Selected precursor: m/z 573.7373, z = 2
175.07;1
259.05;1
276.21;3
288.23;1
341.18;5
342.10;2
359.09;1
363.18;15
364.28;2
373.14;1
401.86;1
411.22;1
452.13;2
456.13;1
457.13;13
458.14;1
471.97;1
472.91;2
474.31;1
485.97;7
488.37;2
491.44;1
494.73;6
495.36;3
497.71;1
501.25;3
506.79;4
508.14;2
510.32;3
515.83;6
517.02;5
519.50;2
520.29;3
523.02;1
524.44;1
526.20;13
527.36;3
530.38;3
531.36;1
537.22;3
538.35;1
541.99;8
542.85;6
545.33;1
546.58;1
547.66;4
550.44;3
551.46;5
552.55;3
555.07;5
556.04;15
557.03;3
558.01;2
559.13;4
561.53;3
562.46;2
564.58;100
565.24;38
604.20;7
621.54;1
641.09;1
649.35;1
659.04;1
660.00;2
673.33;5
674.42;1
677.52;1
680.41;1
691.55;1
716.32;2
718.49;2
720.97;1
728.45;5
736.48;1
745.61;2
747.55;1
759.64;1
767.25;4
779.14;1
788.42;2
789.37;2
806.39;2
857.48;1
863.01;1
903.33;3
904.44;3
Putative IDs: {"QDDDFYSTR": 0.99}
Mods: none | Formula: C48H67N13O20 | Calculated mass: 1145.4625 Da | Precursor mass error: -2.2 ppm | Intensity explained: 44% | Cleavages seen: 6 of 8 | From protein: Complex 1 LYR protein domain-containing protein (Tb10.61.1790, Q388C0) | Residues: 447-455 | Measured neutral mass: 1145.460 Da | Order not shown by the fragments: Q1-D2, T8-R9
Fragment ions:
- y2+, 276.21
- y3+, 363.18
- y4+, 526.20
- y5+, 673.33
- y6+, 788.42
- y7+, 903.33
- b3-H2O+, 341.18
- b4-NH3+, 457.13
- b5-NH3+, 604.20
- b6-NH3+, 767.25
- parent-H2O++, 564.58
- y3+ isotope, 364.28
- b4-NH3+ isotope, 458.14
- y4+ isotope, 527.36
- y5+ isotope, 674.42

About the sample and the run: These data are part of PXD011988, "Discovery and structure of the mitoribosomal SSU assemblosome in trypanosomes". Sample organism: Trypanosoma brucei brucei TREU927. The sample: strain: TREU927; material: affinity-purified mitoribosomal small subunit assembly intermediate. Proteolytic enzyme: trypsin. What were the spectra measured on? LTQ Orbitrap Elite. Fragment tolerance: 0.5 m/z.